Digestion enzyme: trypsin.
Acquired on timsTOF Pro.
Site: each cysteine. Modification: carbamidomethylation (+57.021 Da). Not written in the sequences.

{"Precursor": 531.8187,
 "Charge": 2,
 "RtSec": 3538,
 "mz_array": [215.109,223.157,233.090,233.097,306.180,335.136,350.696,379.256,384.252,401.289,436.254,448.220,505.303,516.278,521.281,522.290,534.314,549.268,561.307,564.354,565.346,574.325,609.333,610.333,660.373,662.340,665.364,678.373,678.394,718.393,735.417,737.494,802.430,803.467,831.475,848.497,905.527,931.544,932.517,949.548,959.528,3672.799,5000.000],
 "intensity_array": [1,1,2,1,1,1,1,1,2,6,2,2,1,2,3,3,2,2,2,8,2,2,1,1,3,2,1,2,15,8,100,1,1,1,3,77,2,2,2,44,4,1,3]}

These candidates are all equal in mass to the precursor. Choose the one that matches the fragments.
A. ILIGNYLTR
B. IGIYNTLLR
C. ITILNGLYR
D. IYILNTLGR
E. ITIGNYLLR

Best fit: E

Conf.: confident, 99%
Interpreted peaks:
internal GNY 335.136
y3 401.289
internal IGNY 448.220
y4 564.354
b6 662.340
y5 678.394
y6-NH3 718.393
y6 735.417
y7-NH3 831.475
y7 848.497
y8-H2O 931.544
y8-NH3 932.517
y8 949.548